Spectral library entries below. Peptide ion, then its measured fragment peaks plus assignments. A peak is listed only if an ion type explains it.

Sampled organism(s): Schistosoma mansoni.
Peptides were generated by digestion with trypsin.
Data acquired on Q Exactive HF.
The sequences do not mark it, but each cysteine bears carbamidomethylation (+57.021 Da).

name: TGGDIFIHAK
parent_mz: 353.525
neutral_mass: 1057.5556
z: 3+
mzs: [86.097,74.059,615.360,355.208,110.071,201.123,120.081,209.103,468.291,230.076,261.159,115.050,728.445,159.076,469.256,251.150,218.149,84.081,129.102,331.124,322.187,88.039,147.113,181.108,233.165,130.086,337.197,313.115,229.118,173.056,200.139,286.139,223.155]
intensities: [999,449,448,283,281,227,203,169,164,107,106,87,84,82,78,76,72,67,65,64,57,45,43,41,32,24,19,17,16,12,12,12,10]
label: ["imm L/I","y_1++","y_5","y_3","imm H","y_2-NH3","imm F","internal-HA","y_4","internal-GGD","internal-IF","internal-GG","y_6","b_2","internal-FIHA","internal-IH","y_2","imm K-NH3","y_1-H2O","b_4","internal-IHA","imm D","y_1","internal-HA-CO","internal-IF-CO","y_1-NH3","y_3-H2O","b_4-H2O","internal-DI","internal-GD","y_2-H2O","internal-GDI","internal-IH-CO"]
Estimated confidence: very strong